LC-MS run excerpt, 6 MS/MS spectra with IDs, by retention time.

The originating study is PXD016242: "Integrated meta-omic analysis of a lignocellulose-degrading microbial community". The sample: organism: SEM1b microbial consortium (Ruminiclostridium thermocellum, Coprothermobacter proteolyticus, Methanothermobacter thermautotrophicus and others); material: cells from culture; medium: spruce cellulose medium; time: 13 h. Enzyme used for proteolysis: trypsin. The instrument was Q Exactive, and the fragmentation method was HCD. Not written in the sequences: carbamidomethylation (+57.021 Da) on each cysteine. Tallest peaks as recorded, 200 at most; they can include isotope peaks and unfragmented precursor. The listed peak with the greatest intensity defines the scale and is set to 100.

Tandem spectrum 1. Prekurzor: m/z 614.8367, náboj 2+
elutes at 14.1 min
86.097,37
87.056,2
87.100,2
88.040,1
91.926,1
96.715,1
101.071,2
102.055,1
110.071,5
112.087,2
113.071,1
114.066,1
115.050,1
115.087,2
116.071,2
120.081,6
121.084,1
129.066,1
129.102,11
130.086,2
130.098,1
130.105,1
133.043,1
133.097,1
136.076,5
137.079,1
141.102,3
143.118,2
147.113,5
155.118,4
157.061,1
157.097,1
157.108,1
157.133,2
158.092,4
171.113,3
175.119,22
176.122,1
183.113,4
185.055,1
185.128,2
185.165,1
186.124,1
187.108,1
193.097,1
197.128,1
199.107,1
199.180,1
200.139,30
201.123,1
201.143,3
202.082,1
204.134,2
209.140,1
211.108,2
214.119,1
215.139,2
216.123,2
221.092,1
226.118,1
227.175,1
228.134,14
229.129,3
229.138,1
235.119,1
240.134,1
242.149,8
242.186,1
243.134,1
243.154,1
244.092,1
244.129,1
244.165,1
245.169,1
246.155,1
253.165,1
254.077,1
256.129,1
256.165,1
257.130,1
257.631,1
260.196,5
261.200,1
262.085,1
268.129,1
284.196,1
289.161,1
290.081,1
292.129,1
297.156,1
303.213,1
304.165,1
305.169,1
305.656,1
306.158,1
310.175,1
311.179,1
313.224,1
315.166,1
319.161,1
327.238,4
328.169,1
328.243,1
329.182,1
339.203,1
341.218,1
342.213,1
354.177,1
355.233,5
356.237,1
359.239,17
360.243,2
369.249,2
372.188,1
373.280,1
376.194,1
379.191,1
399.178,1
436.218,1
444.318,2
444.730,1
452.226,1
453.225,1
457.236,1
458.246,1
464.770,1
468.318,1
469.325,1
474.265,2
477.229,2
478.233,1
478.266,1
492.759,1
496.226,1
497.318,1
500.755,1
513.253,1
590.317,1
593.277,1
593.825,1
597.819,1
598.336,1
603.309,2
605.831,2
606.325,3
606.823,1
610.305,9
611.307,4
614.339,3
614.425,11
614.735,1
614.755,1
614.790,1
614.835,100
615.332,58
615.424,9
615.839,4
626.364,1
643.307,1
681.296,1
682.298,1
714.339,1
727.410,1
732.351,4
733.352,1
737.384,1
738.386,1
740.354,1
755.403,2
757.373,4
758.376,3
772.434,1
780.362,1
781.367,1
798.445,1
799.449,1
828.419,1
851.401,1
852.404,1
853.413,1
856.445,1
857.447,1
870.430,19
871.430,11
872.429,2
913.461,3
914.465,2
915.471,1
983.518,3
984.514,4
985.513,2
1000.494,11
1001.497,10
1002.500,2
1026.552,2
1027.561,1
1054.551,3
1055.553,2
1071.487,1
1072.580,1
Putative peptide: GGIIREEDLAR, 99%
Error: +1.4 ppm
Bond coverage: 9 of 10
Precursor neutral mass: 1227.659 Da
Identified fragments: 86.097 immonium L/I, 87.056 a2, 87.100 immonium L/I M+1, 88.040 immonium D, 102.055 immonium E, 112.087 immonium R-NH3, 115.050 b2, 143.118 int GI-CO, 157.108 y1-H2O, 157.133 int LA-CO, 158.092 y1-NH3, 171.113 int GI, 175.119 y1, 176.122 y1 M+1, 185.128 int LA, 199.180 int II-CO, 200.139 a3, 201.143 a3 M+1, 227.175 int II, 228.134 b3, 229.129 y2-NH3, 229.138 b3 M+1, 246.155 y2, 284.196 int GII, 313.224 a4, 341.218 b4, 342.213 y3-NH3, 359.239 y3, 360.243 y3 M+1, 436.218 y7-NH3 2+, 444.730 y7 2+, 457.236 y4-NH3, 469.325 a5, 474.265 y4, 492.759 y8-NH3 2+, 497.318 b5, 603.309 y5, 605.831 parent-H2O 2+, 606.325 parent-NH3 2+, 606.823 parent-NH3 2+ M+1, 614.835 parent 2+, 615.332 parent 2+ M+1, 615.839 parent 2+ M+2, 626.364 b6, 714.339 y6-H2O, 727.410 a7, 732.351 y6, 733.352 y6 M+1, 755.403 b7, 870.430 b8, 871.430 b8 M+1, 872.429 b8 M+2, 983.518 b9, 984.514 y8-NH3, 985.513 y8-NH3 M+1, 1026.552 a10, 1027.561 a10 M+1, 1054.551 b10, 1055.553 b10 M+1

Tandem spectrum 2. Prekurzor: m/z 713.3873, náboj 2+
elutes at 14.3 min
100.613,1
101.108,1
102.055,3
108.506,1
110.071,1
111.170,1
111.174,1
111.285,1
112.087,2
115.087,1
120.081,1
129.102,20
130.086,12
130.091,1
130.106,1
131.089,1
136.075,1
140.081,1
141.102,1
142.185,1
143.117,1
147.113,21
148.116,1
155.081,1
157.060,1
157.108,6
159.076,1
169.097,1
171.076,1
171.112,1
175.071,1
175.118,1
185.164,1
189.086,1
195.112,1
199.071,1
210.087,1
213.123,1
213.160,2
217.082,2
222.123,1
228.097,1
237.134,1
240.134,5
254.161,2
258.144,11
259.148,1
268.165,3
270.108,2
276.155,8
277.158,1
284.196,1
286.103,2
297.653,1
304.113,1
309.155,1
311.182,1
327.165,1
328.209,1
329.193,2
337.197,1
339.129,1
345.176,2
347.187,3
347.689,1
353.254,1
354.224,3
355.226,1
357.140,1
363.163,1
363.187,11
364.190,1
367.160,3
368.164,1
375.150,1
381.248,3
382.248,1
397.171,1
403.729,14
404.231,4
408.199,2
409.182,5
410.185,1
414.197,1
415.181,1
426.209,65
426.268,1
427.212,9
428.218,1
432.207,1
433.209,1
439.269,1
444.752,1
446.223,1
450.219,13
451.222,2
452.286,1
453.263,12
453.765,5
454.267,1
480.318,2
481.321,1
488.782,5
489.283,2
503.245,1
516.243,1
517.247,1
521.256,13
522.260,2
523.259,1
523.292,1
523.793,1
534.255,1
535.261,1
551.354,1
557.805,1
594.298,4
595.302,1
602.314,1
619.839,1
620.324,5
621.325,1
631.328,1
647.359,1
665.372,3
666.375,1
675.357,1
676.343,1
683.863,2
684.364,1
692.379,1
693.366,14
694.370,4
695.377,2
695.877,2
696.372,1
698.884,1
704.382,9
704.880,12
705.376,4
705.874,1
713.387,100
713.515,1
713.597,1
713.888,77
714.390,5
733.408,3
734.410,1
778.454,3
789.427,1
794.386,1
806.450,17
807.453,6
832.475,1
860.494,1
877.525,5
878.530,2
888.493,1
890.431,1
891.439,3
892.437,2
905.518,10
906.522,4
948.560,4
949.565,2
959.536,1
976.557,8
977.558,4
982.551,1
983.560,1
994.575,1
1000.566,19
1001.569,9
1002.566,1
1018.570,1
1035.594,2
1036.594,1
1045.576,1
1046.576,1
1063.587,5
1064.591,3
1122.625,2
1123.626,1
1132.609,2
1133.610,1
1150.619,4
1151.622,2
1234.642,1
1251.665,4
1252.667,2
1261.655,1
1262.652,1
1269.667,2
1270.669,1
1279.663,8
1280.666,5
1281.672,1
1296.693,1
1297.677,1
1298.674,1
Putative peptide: RPGDPAVLVASSEK, 99%
Error: -1.6 ppm
Bond coverage: 12 of 13
Precursor neutral mass: 1424.760 Da
Identified fragments: 101.108 immonium K, 102.055 immonium E, 112.087 immonium R-NH3, 129.102 y1-H2O, 130.086 y1-NH3, 130.106 y1-H2O M+1, 131.089 y1-NH3 M+1, 141.102 int PA-CO, 143.117 int AV-CO, 147.113 y1, 148.116 y1 M+1, 155.081 int PG, 157.060 int SS-H2O, 159.076 int AS, 169.097 int PA, 171.112 int AV, 175.071 int SS, 185.164 int VL-CO, 189.086 int SE-CO, 199.071 int SE-H2O, 213.160 int VL, 217.082 int SE, 237.134 b2-NH3, 254.161 b2, 258.144 y2-H2O, 259.148 y2-H2O M+1, 268.165 int PAV, 270.108 int PGD, 276.155 y2, 277.158 y2 M+1, 284.196 int AVL, 286.103 int SSE-H2O, 304.113 int SSE, 311.182 b3, 345.176 y3-H2O, 347.187 b7 2+, 347.689 b7 2+ M+1, 363.187 y3, 364.190 y3 M+1, 367.160 int PGDP, 368.164 int PGDP M+1, 375.150 int ASSE, 381.248 int PAVL, 382.248 int PAVL M+1, 403.729 b8 2+, 404.231 b8 2+ M+1, 408.199 b4-H2O, 409.182 b4-NH3, 410.185 b4-NH3 M+1, 426.209 b4, 427.212 b4 M+1, 428.218 b4 M+2, 432.207 y4-H2O, 433.209 y4-H2O M+1, 444.752 b9-NH3 2+, 450.219 y4, 451.222 y4 M+1, 453.263 b9 2+, 453.765 b9 2+ M+1, 454.267 b9 2+ M+2, 480.318 int PAVLV, 481.321 int PAVLV M+1, 488.782 b10 2+, 489.283 b10 2+ M+1, 503.245 y5-H2O, 521.256 y5, 522.260 y5 M+1, 523.259 y5 M+2, 523.292 b11-H2O 2+, 523.793 b11-H2O 2+ M+1, 551.354 int PAVLVA, 594.298 b6, 595.302 b6 M+1, 602.314 y6-H2O, 620.324 y6, 621.325 y6 M+1, 631.328 b13-H2O 2+, 665.372 a7, 666.375 a7 M+1, 675.357 b7-H2O, 676.343 b7-NH3, 693.366 b7, 694.370 b7 M+1, 695.377 b7 M+2, 704.382 parent-H2O 2+, 704.880 parent-NH3 2+, 705.376 parent-NH3 2+ M+1, 705.874 parent-NH3 2+ M+2, 713.387 parent 2+, 713.888 parent 2+ M+1, 714.390 parent 2+ M+2, 733.408 y7, 734.410 y7 M+1, 778.454 a8, 789.427 b8-NH3, 806.450 b8, 807.453 b8 M+1, 832.475 y8, 877.525 a9, 878.530 a9 M+1, 888.493 b9-NH3, 905.518 b9, 906.522 b9 M+1, 948.560 a10, 949.565 a10 M+1, 959.536 b10-NH3, 976.557 b10, 977.558 b10 M+1, 982.551 y10-H2O, 983.560 y10-H2O M+1, 1000.566 y10, 1001.569 y10 M+1, 1002.566 y10 M+2, 1035.594 a11, 1036.594 a11 M+1, 1045.576 b11-H2O, 1046.576 b11-H2O M+1, 1063.587 b11, 1064.591 b11 M+1, 1122.625 a12, 1123.626 a12 M+1, 1132.609 b12-H2O, 1133.610 b12-H2O M+1, 1150.619 b12, 1151.622 b12 M+1, 1251.665 y13-H2O, 1252.667 y13-H2O M+1, 1261.655 b13-H2O, 1269.667 y13, 1270.669 y13 M+1, 1279.663 b13, 1280.666 b13 M+1, 1281.672 b13 M+2

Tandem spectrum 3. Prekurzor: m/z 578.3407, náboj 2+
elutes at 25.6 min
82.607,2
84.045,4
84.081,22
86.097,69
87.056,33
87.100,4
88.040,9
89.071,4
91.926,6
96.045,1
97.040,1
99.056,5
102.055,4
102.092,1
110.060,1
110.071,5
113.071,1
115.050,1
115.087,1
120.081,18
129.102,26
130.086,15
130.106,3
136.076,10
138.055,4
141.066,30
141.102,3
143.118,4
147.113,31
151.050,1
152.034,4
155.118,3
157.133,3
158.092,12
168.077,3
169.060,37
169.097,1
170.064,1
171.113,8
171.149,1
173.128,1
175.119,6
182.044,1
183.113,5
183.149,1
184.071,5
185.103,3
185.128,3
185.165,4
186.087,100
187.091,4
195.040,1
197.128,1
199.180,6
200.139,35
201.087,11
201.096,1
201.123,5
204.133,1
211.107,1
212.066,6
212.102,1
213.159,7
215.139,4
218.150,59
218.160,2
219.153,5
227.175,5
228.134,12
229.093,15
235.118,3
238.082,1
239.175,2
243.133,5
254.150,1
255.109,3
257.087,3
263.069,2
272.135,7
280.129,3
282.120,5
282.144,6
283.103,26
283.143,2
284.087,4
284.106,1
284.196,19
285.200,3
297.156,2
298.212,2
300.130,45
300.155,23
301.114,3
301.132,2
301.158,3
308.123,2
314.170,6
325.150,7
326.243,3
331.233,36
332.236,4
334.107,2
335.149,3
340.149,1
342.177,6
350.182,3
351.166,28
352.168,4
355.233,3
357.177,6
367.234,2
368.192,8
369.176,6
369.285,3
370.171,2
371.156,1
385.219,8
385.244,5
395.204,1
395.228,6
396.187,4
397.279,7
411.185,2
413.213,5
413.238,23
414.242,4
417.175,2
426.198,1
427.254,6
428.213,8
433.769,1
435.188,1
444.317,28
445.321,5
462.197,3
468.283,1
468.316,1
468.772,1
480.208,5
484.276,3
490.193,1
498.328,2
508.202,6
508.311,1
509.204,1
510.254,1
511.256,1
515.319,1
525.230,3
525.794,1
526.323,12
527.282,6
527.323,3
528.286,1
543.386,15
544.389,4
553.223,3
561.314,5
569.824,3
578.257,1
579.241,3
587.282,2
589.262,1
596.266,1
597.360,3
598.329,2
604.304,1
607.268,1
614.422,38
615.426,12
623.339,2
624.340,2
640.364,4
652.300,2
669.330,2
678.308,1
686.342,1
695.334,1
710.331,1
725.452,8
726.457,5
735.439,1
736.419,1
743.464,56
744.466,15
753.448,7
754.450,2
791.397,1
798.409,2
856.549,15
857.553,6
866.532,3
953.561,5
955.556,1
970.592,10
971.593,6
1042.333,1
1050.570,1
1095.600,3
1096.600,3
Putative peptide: ANNLEAVLIAK, 99%
Error: +0.8 ppm
Bond coverage: 9 of 10
Precursor neutral mass: 1154.667 Da
Identified fragments: 84.045 immonium E-H2O, 84.081 immonium K-NH3, 86.097 immonium L/I, 87.056 immonium N, 87.100 immonium L/I M+1, 102.055 immonium E, 129.102 y1-H2O, 130.086 y1-NH3, 130.106 y1-H2O M+1, 143.118 int AV-CO, 147.113 y1, 157.133 int IA-CO, 158.092 a2, 168.077 b2-H2O, 169.060 b2-NH3, 170.064 b2-NH3 M+1, 171.113 int AV, 185.128 int IA, 185.165 int VL-CO, 186.087 b2, 187.091 b2 M+1, 199.180 int LI-CO, 200.139 y2-H2O, 201.087 int EA, 201.096 int NN-CO, 201.123 y2-NH3, 213.159 int VL, 215.139 int LE-CO, 218.150 y2, 219.153 y2 M+1, 227.175 int LI, 228.134 int NL, 229.093 int NN, 243.133 int LE, 272.135 a3, 282.120 b3-H2O, 282.144 int EAV-H2O, 283.103 b3-NH3, 284.106 b3-NH3 M+1, 284.196 int AVL, 285.200 int AVL M+1, 298.212 int LIA, 300.130 b3, 300.155 int EAV, 301.132 b3 M+1, 301.158 int EAV M+1, 314.170 int LEA, 326.243 int VLI, 331.233 y3, 332.236 y3 M+1, 342.177 int NNL, 357.177 int NLE, 385.219 a4, 395.204 b4-H2O, 396.187 b4-NH3, 397.279 int AVLI, 413.213 b4, 413.238 int LEAV, 414.242 int LEAV M+1, 428.213 int NLEA, 444.317 y4, 445.321 y4 M+1, 525.230 b5-NH3, 543.386 y5, 544.389 y5 M+1, 569.824 parent-NH3 2+, 596.266 b6-NH3, 614.422 y6, 615.426 y6 M+1, 695.334 b7-NH3, 725.452 y7-H2O, 726.457 y7-H2O M+1, 743.464 y7, 744.466 y7 M+1, 856.549 y8, 857.553 y8 M+1, 953.561 y9-NH3, 970.592 y9, 971.593 y9 M+1

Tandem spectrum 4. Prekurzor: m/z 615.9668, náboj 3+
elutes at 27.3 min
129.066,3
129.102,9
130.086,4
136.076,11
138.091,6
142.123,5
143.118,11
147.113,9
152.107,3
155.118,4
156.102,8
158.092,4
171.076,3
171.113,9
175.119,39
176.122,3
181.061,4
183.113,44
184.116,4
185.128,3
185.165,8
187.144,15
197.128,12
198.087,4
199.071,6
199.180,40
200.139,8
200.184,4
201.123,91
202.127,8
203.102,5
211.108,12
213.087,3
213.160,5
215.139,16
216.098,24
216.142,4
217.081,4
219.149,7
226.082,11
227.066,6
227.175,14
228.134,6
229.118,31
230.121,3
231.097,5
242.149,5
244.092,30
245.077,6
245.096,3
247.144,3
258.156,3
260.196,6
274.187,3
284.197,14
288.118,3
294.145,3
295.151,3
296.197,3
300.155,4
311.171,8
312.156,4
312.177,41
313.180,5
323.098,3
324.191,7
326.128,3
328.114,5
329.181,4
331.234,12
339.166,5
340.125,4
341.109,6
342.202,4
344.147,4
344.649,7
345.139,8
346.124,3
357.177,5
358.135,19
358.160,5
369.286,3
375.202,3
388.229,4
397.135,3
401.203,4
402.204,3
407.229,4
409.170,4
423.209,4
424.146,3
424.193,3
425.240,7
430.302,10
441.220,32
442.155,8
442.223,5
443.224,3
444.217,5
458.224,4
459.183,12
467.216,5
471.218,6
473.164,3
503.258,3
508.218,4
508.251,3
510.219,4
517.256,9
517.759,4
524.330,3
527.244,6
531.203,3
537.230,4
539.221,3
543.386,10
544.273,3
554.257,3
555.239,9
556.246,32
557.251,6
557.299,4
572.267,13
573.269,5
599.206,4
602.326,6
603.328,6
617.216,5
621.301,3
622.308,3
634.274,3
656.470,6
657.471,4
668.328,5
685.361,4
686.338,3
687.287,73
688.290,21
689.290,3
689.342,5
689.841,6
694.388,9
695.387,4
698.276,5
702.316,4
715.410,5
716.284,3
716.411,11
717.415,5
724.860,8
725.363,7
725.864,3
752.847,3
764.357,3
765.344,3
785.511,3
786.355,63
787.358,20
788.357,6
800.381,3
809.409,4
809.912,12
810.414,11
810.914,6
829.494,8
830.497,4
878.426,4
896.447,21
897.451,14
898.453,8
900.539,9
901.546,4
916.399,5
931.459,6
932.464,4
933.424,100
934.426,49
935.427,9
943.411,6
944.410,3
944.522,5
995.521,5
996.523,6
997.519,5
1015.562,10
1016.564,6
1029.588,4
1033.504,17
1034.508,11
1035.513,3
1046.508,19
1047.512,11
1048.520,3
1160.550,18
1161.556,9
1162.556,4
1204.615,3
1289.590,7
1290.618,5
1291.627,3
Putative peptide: EVLTNENIFVMDEHR, 99%
Error: +3.2 ppm
Bond coverage: 13 of 14
Precursor neutral mass: 1844.879 Da
Identified fragments: 158.092 y1-NH3, 175.119 y1, 176.122 y1 M+1, 185.165 int VL-CO, 198.087 int TN-H2O, 200.139 int NI-CO, 201.123 a2, 202.127 a2 M+1, 211.108 b2-H2O, 213.160 int VL, 216.098 int TN, 217.081 int DE-CO, 219.149 int FV-CO, 226.082 int NE-H2O, 227.066 int DE-H2O, 228.134 int NI, 229.118 b2, 230.121 b2 M+1, 244.092 int NE, 245.077 int DE, 245.096 int NE M+1, 247.144 int FV, 311.171 int LTN-H2O, 312.177 y2, 313.180 y2 M+1, 324.191 b3-H2O, 329.181 int LTN, 339.166 int ENI-H2O, 340.125 int NEN-H2O, 342.202 b3, 344.147 y5 2+, 345.139 int TNE, 357.177 int ENI, 358.135 int NEN, 375.202 int NIF, 423.209 y3-H2O, 424.193 y3-NH3, 425.240 b4-H2O, 441.220 y3, 442.223 y3 M+1, 443.224 y3 M+2, 458.224 int LTNE, 459.183 int TNEN, 467.216 y7 2+, 471.218 int NENI, 539.221 y4-NH3, 556.246 y4, 557.251 y4 M+1, 572.267 y9-NH3 2+, 668.328 b6-H2O, 686.338 b6, 687.287 y5, 688.290 y5 M+1, 689.290 y5 M+2, 702.316 y11 2+, 752.847 y12 2+, 786.355 y6, 787.358 y6 M+1, 788.357 y6 M+2, 800.381 b7, 916.399 y7-NH3, 933.424 y7, 934.426 y7 M+1, 935.427 y7 M+2, 1046.508 y8, 1047.512 y8 M+1, 1048.520 y8 M+2, 1160.550 y9, 1161.556 y9 M+1, 1162.556 y9 M+2, 1289.590 y10
Probably co-isolated: LTADIIVDNVR (2+, m/z 614.85): 215.139 b2, 274.187 y2, 388.229 y3, 401.203 b4, 503.258 y4, 602.326 y5, 715.410 y6

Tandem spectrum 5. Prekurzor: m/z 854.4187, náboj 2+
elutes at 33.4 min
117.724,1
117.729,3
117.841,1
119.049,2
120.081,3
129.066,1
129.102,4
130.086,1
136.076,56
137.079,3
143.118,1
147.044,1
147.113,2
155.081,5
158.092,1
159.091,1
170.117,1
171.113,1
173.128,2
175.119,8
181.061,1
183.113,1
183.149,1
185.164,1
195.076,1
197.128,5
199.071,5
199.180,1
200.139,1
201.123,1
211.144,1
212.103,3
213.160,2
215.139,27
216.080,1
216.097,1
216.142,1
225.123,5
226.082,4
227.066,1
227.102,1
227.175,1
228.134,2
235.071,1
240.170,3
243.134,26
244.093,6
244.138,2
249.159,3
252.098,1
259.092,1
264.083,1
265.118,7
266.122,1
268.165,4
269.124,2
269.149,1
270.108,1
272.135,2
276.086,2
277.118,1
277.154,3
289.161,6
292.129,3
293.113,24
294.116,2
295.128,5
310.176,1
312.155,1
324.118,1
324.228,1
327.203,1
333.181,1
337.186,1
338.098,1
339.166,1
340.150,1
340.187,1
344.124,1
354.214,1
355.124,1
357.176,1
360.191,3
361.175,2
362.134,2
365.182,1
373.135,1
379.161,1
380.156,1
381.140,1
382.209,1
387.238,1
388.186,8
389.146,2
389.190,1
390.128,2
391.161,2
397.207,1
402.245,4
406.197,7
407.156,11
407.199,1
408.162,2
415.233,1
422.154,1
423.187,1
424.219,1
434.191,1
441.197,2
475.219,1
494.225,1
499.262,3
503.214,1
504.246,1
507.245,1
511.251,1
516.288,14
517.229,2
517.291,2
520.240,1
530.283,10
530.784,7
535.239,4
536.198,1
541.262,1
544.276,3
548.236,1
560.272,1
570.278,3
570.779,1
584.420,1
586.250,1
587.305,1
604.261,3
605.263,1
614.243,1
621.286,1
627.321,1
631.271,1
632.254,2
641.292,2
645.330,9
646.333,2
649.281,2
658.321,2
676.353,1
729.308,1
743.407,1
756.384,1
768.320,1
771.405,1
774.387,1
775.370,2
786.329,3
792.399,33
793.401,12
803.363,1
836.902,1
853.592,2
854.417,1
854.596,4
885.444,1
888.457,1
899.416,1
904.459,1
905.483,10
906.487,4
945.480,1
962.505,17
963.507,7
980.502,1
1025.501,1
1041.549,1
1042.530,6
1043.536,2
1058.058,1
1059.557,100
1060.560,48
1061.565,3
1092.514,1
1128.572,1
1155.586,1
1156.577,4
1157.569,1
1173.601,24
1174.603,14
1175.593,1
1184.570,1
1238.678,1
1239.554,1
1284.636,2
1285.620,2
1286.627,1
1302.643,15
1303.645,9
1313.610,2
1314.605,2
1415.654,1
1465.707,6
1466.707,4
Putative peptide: ELYENPGIFENINR, 99%
Error: -2.1 ppm
Bond coverage: 12 of 13
Precursor neutral mass: 1706.823 Da
Identified fragments: 120.081 immonium F, 136.076 immonium Y, 137.079 immonium Y M+1, 143.118 int GI-CO, 155.081 int PG, 158.092 y1-NH3, 171.113 int GI, 175.119 y1, 200.139 int NI-CO, 212.103 int NP, 215.139 a2, 216.097 int EN-CO, 216.142 a2 M+1, 225.123 b2-H2O, 226.082 int EN-H2O, 228.134 int NI, 243.134 b2, 244.093 int EN, 244.138 b2 M+1, 249.159 int LY-CO, 265.118 int YE-CO, 266.122 int YE-CO M+1, 268.165 int PGI, 269.124 int NPG, 272.135 y2-NH3, 277.118 int FE, 277.154 int LY, 289.161 y2, 293.113 int YE, 294.116 int YE M+1, 339.166 int ENI-H2O, 357.176 int ENI, 382.209 int NPGI, 388.186 b3-H2O, 389.146 int YEN-H2O, 389.190 b3-H2O M+1, 391.161 int FEN, 402.245 y3, 406.197 b3, 407.156 int YEN, 407.199 b3 M+1, 408.162 int YEN M+1, 415.233 int PGIF, 499.262 y4-NH3, 504.246 int IFEN, 507.245 a4, 516.288 y4, 517.229 b4-H2O, 517.291 y4 M+1, 520.240 int LYEN, 530.283 y9 2+, 530.784 y9 2+ M+1, 535.239 b4, 544.276 int PGIFE, 587.305 y10 2+, 621.286 a5, 627.321 y5-H2O, 631.271 b5-H2O, 632.254 b5-NH3, 645.330 y5, 646.333 y5 M+1, 649.281 b5, 658.321 int PGIFEN, 729.308 b6-NH3, 774.387 y6-H2O, 775.370 y6-NH3, 786.329 b7-NH3, 792.399 y6, 793.401 y6 M+1, 803.363 b7, 854.417 parent 2+, 888.457 y7-NH3, 899.416 b8-NH3, 905.483 y7, 906.487 y7 M+1, 945.480 y8-NH3, 962.505 y8, 963.507 y8 M+1, 1041.549 y9-H2O, 1042.530 y9-NH3, 1043.536 y9-NH3 M+1, 1059.557 y9, 1060.560 y9 M+1, 1061.565 y9 M+2, 1155.586 y10-H2O, 1156.577 y10-NH3, 1173.601 y10, 1174.603 y10 M+1, 1284.636 y11-H2O, 1285.620 y11-NH3, 1286.627 y11-NH3 M+1, 1302.643 y11, 1303.645 y11 M+1, 1465.707 y12, 1466.707 y12 M+1

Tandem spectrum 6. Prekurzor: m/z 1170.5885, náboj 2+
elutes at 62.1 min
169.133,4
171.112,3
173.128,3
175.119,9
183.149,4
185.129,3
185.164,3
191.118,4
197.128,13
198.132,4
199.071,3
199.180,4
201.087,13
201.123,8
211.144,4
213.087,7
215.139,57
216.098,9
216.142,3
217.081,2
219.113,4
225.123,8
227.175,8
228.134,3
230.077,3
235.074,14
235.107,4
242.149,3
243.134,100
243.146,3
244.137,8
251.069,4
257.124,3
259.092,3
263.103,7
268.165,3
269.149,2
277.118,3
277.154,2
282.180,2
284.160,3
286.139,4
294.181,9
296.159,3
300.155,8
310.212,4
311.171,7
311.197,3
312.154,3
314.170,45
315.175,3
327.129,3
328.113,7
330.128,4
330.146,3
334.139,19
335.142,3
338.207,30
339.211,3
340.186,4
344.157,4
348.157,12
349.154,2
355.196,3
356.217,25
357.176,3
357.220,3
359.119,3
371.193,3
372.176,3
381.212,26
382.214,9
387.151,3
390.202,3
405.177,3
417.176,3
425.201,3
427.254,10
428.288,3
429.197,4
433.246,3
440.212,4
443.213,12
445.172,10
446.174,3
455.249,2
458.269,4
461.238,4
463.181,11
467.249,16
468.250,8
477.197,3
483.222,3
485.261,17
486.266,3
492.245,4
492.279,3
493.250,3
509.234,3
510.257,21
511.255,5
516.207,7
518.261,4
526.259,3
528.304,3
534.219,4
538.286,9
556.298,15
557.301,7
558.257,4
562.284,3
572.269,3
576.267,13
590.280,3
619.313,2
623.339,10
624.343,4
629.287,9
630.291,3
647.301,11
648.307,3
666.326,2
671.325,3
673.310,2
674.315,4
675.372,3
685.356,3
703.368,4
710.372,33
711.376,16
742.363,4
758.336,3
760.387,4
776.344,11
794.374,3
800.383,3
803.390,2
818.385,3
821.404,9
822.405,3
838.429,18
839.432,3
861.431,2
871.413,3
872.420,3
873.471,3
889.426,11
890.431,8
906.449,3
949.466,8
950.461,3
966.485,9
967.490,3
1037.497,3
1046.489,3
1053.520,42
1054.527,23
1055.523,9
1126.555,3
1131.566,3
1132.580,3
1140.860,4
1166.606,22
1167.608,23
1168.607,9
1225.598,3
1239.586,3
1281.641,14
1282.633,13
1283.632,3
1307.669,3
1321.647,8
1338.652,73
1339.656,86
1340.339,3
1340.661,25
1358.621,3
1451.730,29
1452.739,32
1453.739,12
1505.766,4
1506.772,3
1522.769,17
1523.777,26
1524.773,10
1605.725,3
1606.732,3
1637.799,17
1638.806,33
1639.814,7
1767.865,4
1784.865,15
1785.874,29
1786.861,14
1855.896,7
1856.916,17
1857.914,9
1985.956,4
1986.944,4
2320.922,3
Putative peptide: EILEAFDALGDISQQSLESFK, 99%
Error: +3.9 ppm
Bond coverage: 18 of 20
Precursor neutral mass: 2339.162 Da
Identified fragments: 171.112 int LG, 173.128 int IS-CO, 185.129 int AL, 191.118 int AF-CO, 199.071 int ES-H2O, 199.180 int IL-CO, 201.087 int EA, 201.123 int IS, 215.139 a2, 216.098 int SQ, 216.142 a2 M+1, 217.081 int ES, 219.113 int AF, 225.123 b2-H2O, 227.175 int IL, 235.107 int SF, 242.149 int ALG, 243.134 b2, 244.137 b2 M+1, 257.124 int QQ, 263.103 int FD, 277.154 y2-NH3, 286.139 int LGD, 294.181 y2, 296.159 int LEA-H2O, 300.155 int DAL, 314.170 int LEA, 315.175 int LEA M+1, 330.146 int EAF-H2O, 334.139 int AFD, 335.142 int AFD M+1, 338.207 b3-H2O, 339.211 b3-H2O M+1, 344.157 int SQQ, 348.157 int EAF, 356.217 b3, 357.176 int DALG, 357.220 b3 M+1, 381.212 y3, 382.214 y3 M+1, 405.177 int AFDA, 427.254 int ILEA, 461.238 int LEAF, 463.181 int EAFD, 467.249 b4-H2O, 468.250 b4-H2O M+1, 485.261 b4, 486.266 b4 M+1, 492.245 y4-H2O, 493.250 y4-H2O M+1, 510.257 y4, 528.304 a5, 538.286 b5-H2O, 556.298 b5, 557.301 b5 M+1, 623.339 y5, 624.343 y5 M+1, 675.372 a6, 685.356 b6-H2O, 703.368 b6, 710.372 y6, 711.376 y6 M+1, 800.383 b7-H2O, 818.385 b7, 821.404 y7-NH3, 822.405 y7-NH3 M+1, 838.429 y7, 839.432 y7 M+1, 861.431 a8, 871.413 b8-H2O, 872.420 b8-H2O M+1, 889.426 b8, 890.431 b8 M+1, 949.466 y8-NH3, 950.461 y8-NH3 M+1, 966.485 y8, 967.490 y8 M+1, 1053.520 y9, 1054.527 y9 M+1, 1055.523 y9 M+2, 1166.606 y10, 1167.608 y10 M+1, 1168.607 y10 M+2, 1281.641 y11, 1282.633 y11 M+1, 1283.632 y11 M+2, 1338.652 y12, 1339.656 y12 M+1, 1340.661 y12 M+2, 1451.730 y13, 1452.739 y13 M+1, 1453.739 y13 M+2, 1522.769 y14, 1523.777 y14 M+1, 1524.773 y14 M+2, 1637.799 y15, 1784.865 y16, 1785.874 y16 M+1, 1855.896 y17